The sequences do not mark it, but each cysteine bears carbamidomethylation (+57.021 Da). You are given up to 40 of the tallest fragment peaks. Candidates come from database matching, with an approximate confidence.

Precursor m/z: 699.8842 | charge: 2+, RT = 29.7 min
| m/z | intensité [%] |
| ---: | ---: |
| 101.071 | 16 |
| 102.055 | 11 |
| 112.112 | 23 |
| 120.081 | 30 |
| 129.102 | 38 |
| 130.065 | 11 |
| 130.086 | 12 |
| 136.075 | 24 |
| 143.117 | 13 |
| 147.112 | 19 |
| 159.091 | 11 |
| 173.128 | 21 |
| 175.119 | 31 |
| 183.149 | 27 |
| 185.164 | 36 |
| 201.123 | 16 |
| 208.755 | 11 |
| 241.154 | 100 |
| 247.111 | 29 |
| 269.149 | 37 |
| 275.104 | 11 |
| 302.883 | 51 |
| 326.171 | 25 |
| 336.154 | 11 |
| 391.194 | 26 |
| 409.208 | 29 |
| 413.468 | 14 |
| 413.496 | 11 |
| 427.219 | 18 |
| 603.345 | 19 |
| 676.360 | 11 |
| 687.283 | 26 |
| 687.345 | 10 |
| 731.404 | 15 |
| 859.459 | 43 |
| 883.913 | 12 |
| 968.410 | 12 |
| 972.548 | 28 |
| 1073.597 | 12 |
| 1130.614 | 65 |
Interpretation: (+26)-ELGTIQQVISER
Probability: 85%
Runners-up: other (prob. 15%)
Modifications: an acetaldehyde adduct on the N-terminus; Calculated monoisotopic mass: 1397.7514 Da; Share of listed intensity explained: 53%; Cleavages seen: 8 of 11; Protein: Collagen alpha-3(VI) chain (Col6a3, E9PWQ3); Residues: 1190-1201; Stretches of unproven order: E1-L2, V8-I9, S10-E11
Matched peaks:
175.12 y1
391.19 y3
603.35 y5
731.40 y6
859.46 y7
972.55 y8
1073.60 y9
1130.61 y10
269.15 b2
326.17 b3
427.22 b4
409.21 b4-H2O
241.15 a2
173.13 int(IS-CO)
201.12 int(IS)
101.07 imm Q
102.06 imm E

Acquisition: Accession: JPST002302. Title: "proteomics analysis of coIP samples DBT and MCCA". Source species: Mus musculus. Sample details: treatment: IgG control pull-down. Peptides were generated by digestion with trypsin. Acquisition details: instrument Q Exactive, fragmentation HCD.